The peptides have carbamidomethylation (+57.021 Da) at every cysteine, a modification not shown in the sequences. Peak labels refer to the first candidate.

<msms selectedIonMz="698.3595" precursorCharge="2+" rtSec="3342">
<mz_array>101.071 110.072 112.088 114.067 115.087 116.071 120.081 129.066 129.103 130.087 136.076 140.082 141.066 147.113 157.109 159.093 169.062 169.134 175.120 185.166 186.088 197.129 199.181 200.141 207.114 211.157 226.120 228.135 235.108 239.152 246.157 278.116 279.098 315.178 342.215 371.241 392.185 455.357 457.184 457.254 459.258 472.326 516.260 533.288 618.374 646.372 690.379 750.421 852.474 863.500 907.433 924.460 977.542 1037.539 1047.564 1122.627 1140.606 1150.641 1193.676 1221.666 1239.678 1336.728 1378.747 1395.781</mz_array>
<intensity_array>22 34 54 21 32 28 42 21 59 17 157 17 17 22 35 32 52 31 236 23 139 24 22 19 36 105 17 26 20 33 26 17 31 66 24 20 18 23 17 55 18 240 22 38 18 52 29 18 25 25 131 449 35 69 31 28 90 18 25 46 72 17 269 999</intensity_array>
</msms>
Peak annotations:
  147.113 y1
  186.088 b2
  129.103 y1-H2O
  130.087 y1-NH3
  169.062 b2-NH3
  101.071 imm Q
  110.072 imm H
  120.081 imm F
Leading candidate: GQIVDGFHFTFK
Chance of being right: 60%
Measured neutral mass: 1394.704 Da
Probably mixed in: RVYNIYDIIAR [z=2] - y1 175.120, y2 246.157, y4 472.326, y7 863.500, b7 924.460, y8 977.542, b8 1037.539, y9 1140.606, b10 1221.666, y10 1239.678

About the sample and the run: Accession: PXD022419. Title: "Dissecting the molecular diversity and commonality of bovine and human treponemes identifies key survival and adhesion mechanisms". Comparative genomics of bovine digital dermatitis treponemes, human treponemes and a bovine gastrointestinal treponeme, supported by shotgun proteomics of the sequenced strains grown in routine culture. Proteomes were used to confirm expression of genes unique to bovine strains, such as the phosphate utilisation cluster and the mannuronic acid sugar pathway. Sample details: material: cell pellet. The digest was prepared with trypsin. Run on Q Exactive.